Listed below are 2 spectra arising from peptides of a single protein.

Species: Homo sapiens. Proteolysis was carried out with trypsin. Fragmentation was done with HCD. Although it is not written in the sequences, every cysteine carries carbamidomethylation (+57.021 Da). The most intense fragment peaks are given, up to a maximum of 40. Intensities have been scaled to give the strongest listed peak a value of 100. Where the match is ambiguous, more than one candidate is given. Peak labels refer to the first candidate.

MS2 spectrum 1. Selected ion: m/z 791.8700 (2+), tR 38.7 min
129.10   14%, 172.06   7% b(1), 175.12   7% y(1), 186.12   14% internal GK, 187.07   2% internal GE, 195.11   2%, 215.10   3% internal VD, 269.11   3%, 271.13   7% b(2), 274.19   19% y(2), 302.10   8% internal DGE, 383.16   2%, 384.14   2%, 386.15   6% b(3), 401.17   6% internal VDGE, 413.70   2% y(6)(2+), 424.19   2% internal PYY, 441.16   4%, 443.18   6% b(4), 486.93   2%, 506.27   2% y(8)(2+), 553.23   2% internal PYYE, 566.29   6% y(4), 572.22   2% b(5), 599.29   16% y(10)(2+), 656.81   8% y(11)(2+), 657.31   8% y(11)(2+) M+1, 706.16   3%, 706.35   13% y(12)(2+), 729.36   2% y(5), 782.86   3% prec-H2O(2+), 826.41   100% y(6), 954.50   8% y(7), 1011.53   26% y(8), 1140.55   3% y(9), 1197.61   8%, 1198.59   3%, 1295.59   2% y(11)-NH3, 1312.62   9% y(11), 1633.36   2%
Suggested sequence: [+42.0106]-EVDGEGKPYYEVR
Chance of being right: 99%

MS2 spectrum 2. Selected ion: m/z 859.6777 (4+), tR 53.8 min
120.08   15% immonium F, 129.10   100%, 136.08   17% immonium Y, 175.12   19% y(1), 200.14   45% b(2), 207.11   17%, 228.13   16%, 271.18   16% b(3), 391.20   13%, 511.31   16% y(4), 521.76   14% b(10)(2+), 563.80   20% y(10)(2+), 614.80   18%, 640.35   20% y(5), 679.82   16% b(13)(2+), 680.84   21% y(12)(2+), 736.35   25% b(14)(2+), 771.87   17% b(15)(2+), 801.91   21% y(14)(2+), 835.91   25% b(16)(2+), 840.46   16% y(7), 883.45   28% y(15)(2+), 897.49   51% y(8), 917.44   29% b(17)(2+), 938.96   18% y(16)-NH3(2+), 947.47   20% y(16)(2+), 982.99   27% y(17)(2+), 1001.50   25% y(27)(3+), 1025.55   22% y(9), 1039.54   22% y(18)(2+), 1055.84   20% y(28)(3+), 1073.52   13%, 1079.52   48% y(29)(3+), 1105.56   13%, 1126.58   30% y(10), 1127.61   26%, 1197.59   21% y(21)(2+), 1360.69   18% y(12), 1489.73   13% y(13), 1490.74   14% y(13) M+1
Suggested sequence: AKAYAANSHQGQMLAQYIESFTQGSIEAHKR
Chance of being right: 99%

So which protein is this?
Dipeptidyl peptidase 3 (DPP3, Q9NY33).

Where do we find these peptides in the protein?
EVDGEGKPYYEVR (203-215), AKAYAANSHQGQMLAQYIESFTQGSIEAHKR (265-295).

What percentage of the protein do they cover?
The covered part amounts to 44 of 737 residues (6%).